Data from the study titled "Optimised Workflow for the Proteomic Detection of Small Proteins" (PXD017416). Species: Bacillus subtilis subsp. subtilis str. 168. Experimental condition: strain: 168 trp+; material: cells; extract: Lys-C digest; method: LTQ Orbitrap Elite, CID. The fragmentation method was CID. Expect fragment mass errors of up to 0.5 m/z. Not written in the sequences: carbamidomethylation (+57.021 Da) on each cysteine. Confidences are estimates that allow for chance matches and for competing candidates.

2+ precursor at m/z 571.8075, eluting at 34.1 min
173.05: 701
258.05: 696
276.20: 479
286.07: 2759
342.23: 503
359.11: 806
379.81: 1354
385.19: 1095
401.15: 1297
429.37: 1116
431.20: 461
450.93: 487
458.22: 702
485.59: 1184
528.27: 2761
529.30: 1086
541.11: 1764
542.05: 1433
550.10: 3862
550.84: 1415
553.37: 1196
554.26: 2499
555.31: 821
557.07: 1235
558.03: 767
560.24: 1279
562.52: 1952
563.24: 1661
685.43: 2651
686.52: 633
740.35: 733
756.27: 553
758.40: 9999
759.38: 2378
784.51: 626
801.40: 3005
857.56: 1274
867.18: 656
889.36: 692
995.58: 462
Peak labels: 276.20 = y2, 758.40 = y7, 379.81 = y7++, 857.56 = y8, 429.37 = y8++, 173.05 = b1, 286.07 = b2, 385.19 = b3, 458.22 = y4-H2O, 740.35 = y7-H2O, 759.38 = y7 M+1
Interpretation: (carb)-EIVPGKAEEK (prob. 0.40); other (prob. 0.60)
Precursor neutral mass: 1141.600 Da